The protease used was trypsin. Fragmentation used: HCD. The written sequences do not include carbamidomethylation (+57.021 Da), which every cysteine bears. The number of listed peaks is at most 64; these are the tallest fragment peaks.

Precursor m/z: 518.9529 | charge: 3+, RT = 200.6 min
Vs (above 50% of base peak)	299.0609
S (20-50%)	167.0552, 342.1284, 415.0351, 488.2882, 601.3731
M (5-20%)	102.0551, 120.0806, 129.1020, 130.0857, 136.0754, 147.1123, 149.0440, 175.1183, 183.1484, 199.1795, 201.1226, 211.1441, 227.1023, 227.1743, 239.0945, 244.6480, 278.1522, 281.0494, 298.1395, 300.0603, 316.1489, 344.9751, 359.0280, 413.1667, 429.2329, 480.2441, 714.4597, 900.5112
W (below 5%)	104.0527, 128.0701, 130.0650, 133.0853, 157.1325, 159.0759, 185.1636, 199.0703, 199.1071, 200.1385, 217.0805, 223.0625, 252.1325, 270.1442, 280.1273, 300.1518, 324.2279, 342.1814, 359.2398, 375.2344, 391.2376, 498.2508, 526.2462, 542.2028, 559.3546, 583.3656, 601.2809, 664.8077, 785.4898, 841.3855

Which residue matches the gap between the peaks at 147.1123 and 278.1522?
The residue matching the gap of 131.0399 is methionine (M), residue mass 131.0405.

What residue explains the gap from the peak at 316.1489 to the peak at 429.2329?
The gap comes to 113.0840. The residue that fits is leucine or isoleucine (L/I), residue mass 113.0841.

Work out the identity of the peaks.
147.1123 is y1; 278.1522 is y2; 391.2376 is y3; 488.2882 is y4; 244.6480 is y4++; 601.3731 is y5; 714.4597 is y6; 785.4898 is y7; 900.5112 is y8; 217.0805 is b2; 316.1489 is b3; 429.2329 is b4; 841.3855 is b8; 129.1020 is y1-H2O; 130.0857 is y1-NH3; 199.0703 is b2-H2O; 298.1395 is b3-H2O; 102.0551 is a1; 300.1518 is internal DAI; 324.2279 is internal ILP; 342.1284 is internal PED; 342.1814 is internal PLM; 413.1667 is internal PEDA; 526.2462 is internal PEDAI; 104.0527 is M immonium

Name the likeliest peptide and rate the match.
ESVLPEDAILPLMK (prob. 0.99)